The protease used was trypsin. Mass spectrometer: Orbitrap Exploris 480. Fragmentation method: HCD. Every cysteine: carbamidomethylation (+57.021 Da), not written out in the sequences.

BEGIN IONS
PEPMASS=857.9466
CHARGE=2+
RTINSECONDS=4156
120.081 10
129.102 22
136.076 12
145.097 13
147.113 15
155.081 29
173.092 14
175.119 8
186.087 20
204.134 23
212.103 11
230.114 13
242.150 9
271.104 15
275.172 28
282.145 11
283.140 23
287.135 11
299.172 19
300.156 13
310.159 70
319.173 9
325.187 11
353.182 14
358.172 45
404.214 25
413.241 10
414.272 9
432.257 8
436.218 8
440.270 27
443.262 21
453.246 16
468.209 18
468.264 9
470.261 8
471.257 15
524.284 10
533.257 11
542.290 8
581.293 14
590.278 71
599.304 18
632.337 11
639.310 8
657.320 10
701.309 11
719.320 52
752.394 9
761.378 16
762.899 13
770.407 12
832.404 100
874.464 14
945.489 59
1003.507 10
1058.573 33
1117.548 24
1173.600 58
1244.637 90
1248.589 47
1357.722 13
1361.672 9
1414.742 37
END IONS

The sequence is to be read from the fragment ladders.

The precursor appears at m/z 857.9466 with charge 2+; its neutral mass is 1713.879 Da.

The y-ion series, read from the C-terminus, with a start of 19.018 (water plus a proton):
y1 147.113: +128.095 = K
y2 204.134: +57.021 = G
y3 275.172: +71.038 = A
y4 404.214: +129.042 = E
y5 533.257: +129.043 = E
y6 590.278: +57.021 = G
y7 719.320: +129.042 = E
y8 832.404: +113.084 = L/I
y9 945.489: +113.085 = L/I
y10 1058.573: +113.084 = L/I
y11 1173.600: +115.027 = D
y12 1244.637: +71.037 = A
y13 1357.722: +113.085 = L/I
y14 1414.742: +57.020 = G
The last y ion falls 300.14 short of MH+, which corresponds to a gap, left open

Start at 1.007 (a proton) and follow the b series from the N-terminus:
b2 173.092: +172.085 = a gap that fits A + T (order open)
b4 358.172: +185.080 = a gap that fits A + N, or G + Q (order open)
b5 471.257: +113.085 = L/I
b6 542.290: +71.033 = A
b7 657.320: +115.030 = D
b8 770.407: +113.087 = L/I

Across the two ladders, b 173.092 to the complement of y 1414.742: 128.06 = Q

From these steps alone: <172.085>QGLADLLLEGEEAGK. Leu and Ile weigh the same, so both are written L.

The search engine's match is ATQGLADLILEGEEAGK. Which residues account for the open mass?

- AT: calculated 172.085, observed 172.085
The whole peptide comes to 1713.878 Da, against 1713.879 measured.

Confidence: 0.99
Peaks accounted for: 147.113: y1, 204.134: y2, 275.172: y3, 404.214: y4, 533.257: y5, 590.278: y6, 719.320: y7, 832.404: y8, 945.489: y9, 1058.573: y10, 1173.600: y11, 1244.637: y12, 1357.722: y13, 1414.742: y14, 173.092: b2, 358.172: b4, 471.257: b5, 542.290: b6, 657.320: b7, 770.407: b8, 129.102: y1-H2O, 701.309: y7-H2O, 762.899: y15-H2O++, 155.081: b2-H2O, 283.140: b3-H2O, 453.246: b5-H2O, 524.284: b6-H2O, 639.310: b7-H2O, 752.394: b8-H2O, 145.097: a2, 443.262: a5, 186.087: int. QG, 212.103: int. TQ-H2O, 230.114: int. TQ, 242.150: int. GLA, 287.135: int. TQG, 299.172: int. QGL, 300.156: int. LAD, 413.241: int. LADL